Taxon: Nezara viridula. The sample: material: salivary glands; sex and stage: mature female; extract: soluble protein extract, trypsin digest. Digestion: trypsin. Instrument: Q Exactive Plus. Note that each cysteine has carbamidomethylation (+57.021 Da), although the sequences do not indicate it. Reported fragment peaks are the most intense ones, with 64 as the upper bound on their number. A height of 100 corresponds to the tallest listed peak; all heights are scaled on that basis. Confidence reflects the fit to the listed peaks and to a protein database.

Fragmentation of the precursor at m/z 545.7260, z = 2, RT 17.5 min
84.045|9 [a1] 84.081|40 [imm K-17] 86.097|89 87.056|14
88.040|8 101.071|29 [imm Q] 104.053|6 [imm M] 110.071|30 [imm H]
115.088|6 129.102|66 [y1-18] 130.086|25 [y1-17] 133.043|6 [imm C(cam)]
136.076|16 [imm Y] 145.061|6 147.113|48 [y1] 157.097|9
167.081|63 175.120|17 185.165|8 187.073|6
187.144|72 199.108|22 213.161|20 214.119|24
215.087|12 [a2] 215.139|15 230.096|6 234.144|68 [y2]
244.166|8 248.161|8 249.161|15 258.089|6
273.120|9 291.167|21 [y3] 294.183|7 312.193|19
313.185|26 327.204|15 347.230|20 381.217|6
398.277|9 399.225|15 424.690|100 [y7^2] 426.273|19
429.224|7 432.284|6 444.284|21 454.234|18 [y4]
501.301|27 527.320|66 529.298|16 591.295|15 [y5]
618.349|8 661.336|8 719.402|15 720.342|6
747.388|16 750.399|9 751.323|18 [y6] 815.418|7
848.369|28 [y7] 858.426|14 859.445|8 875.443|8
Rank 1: (pyro)-QMPCHYGSK
Estimated confidence: near certain, 99%
Other possibilities: none close
Mods: cyclisation to pyroglutamate on the N-terminus
Bond coverage: 7 of 8
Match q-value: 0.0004
From protein: 2-oxoisovalerate dehydrogenase subunit alpha (NEZAVI_LOCUS10217, A0A9P0HG31)
Taxon: Nezara viridula
Measured neutral mass: 1089.437 Da
Order taken from the database: Q1-M2
Likely interfering peptide: TIQEGEATLK, 2+, precursor 545.29. Ions: b2 215.139, y4 432.284, y6 618.349, y7 747.388, y8 875.443